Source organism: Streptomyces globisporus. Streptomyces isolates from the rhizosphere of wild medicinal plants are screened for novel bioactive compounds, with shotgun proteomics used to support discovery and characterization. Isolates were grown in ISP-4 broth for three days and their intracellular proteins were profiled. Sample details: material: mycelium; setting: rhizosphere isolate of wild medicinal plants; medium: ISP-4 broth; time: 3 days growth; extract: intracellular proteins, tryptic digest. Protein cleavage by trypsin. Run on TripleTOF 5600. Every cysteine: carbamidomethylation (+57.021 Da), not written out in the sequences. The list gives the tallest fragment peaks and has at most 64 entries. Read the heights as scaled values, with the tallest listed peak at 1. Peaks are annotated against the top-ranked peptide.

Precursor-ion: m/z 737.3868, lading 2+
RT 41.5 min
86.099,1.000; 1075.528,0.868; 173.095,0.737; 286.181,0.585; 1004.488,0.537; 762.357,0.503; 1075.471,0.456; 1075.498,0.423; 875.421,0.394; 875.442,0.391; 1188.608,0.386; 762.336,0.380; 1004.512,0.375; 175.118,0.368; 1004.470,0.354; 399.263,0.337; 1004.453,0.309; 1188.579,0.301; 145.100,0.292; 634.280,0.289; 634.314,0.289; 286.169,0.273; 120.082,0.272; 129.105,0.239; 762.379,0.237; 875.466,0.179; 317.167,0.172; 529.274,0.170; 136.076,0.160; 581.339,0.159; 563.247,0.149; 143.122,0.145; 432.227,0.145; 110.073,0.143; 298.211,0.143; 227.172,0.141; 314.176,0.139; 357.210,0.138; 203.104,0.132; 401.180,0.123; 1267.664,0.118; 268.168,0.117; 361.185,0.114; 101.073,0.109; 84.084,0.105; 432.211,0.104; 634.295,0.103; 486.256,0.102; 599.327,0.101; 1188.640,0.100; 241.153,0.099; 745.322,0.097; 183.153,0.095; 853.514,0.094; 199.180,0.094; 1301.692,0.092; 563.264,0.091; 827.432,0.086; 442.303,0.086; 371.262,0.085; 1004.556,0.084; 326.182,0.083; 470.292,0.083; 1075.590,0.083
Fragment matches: immonium L/I 86.10, y10 1075.53, b2 173.10, b3 286.18, y9 1004.49, y7 762.36, y8 875.44, y11 1188.61, y1 175.12, b4 399.26, a2 145.10, b6-H2O 581.34, y4 432.23, b3-H2O 268.17, y3 361.19, immonium Q 101.07, y6 634.30, y7-NH3 745.32, y12 1301.69, y5 563.26, a5 442.30, b5 470.29
Proposed peptide: TALLAEIQAMAADR
Match probability: 0.99
Molecular formula: C62H108N18O21S
Share of listed intensity explained: 47%
Bond coverage: 11 of 13
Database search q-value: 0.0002
Measured neutral mass: 1472.759 Da